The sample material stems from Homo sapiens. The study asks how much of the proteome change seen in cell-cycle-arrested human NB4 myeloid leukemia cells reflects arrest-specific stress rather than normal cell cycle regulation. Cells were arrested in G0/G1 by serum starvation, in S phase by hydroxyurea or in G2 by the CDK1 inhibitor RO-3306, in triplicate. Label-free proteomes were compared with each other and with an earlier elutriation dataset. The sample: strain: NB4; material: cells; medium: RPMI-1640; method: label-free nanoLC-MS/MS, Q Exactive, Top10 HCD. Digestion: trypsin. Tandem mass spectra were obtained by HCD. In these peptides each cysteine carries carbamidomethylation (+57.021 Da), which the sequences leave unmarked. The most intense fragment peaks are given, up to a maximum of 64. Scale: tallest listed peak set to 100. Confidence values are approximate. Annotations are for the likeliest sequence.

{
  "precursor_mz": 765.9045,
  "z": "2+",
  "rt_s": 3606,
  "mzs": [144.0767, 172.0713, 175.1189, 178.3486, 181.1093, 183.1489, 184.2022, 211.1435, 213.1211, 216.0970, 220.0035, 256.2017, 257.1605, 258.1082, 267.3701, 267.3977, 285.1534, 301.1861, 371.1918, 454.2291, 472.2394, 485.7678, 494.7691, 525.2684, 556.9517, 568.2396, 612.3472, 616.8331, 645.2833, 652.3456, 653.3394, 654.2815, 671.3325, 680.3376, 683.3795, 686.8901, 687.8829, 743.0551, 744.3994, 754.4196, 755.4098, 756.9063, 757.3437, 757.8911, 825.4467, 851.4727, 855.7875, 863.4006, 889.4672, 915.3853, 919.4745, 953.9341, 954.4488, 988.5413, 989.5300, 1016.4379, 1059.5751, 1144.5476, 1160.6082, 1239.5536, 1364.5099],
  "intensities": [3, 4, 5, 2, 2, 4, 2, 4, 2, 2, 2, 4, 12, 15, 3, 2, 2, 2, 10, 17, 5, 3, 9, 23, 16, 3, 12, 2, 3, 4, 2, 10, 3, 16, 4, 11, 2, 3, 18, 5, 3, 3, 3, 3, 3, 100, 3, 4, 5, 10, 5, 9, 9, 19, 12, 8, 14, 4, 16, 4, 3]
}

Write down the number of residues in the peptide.
The peptide has 15 residues.

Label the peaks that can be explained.
175.12: y1 +R
612.35: y6
683.38: y7 +A
754.42: y8 +A
851.47: y9 +P
988.54: y10 +H
494.77: y10++
1059.58: y11 +A
1160.61: y12 +T
686.89: y14++ +VL
258.11: b2 +(carb)-DV
371.19: b3 +L
472.24: b4 +T
680.34: b6 +AH
919.47: b9 +PAA
485.77: y10-H2O++
454.23: b4-H2O
525.27: b5-H2O
652.35: a6
756.91: parent-H2O++

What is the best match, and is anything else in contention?
(carb)-DVLTAHPAAPGPVSR - secure

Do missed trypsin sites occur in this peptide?
Count: 0.

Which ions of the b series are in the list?
b2, b3, b4, b6 and b9.